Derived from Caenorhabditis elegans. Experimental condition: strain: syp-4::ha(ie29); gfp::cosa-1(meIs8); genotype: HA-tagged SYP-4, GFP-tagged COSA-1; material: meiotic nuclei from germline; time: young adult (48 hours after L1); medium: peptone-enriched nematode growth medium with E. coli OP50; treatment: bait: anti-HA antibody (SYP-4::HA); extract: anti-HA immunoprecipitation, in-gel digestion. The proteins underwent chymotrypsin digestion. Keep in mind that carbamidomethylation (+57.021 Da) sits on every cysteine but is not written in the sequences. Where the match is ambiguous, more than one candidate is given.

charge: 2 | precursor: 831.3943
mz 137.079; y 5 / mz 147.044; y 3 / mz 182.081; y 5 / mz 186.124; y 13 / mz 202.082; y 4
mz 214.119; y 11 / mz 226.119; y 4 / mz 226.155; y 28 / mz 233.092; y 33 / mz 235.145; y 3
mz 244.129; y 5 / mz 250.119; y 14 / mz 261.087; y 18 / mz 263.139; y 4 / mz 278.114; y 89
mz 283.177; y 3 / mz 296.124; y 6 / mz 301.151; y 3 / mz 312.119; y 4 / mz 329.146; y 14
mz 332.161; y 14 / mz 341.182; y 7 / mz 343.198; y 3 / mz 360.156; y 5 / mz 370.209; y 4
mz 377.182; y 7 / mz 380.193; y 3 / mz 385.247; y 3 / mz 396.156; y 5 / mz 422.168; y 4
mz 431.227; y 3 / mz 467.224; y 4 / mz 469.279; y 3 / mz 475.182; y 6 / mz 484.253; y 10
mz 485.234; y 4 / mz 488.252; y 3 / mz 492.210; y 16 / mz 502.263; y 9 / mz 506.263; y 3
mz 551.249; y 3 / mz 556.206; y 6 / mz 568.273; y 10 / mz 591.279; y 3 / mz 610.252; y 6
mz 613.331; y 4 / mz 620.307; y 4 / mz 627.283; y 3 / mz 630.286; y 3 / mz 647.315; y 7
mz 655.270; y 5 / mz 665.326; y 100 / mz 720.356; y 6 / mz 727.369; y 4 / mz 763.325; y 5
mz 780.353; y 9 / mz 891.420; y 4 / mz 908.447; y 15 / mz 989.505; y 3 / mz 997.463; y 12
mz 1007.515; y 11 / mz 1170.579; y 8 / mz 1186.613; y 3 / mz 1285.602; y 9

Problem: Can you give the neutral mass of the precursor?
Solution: The m/z less the proton mass (1.00728), all multiplied by 2, is 1660.774 Da.

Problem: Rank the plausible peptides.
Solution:
1. YNVDYVKDPKGSNY, 0.99

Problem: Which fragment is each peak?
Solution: 182.081 [y1], 296.124 [y2], 568.273 [y5], 665.326 [y6], 780.353 [y7], 908.447 [y8], 1007.515 [y9], 1170.579 [y10], 1285.602 [y11], 278.114 [b2], 377.182 [b3], 492.210 [b4], 655.270 [b5], 997.463 [b8], 422.168 [y4-H2O], 551.249 [y5-NH3], 647.315 [y6-H2O], 763.325 [y7-NH3], 891.420 [y8-NH3], 989.505 [y9-H2O], 261.087 [b2-NH3], 360.156 [b3-NH3], 475.182 [b4-NH3], 250.119 [a2], 186.124 [internal KG], 202.082 [internal SN], 214.119 [internal NV], 226.155 [internal PK], 235.145 [internal YV-CO], 244.129 [internal KD], 263.139 [internal YV], 283.177 [internal PKG], 329.146 [internal NVD], 341.182 [internal KDP], 343.198 [internal VKD], 370.209 [internal PKGS], 469.279 [internal KDPK], 484.253 [internal PKGSN], 506.263 [internal DYVK]

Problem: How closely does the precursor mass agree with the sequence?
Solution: m/z calculated: 831.3939. Resulting error: +0.4 ppm.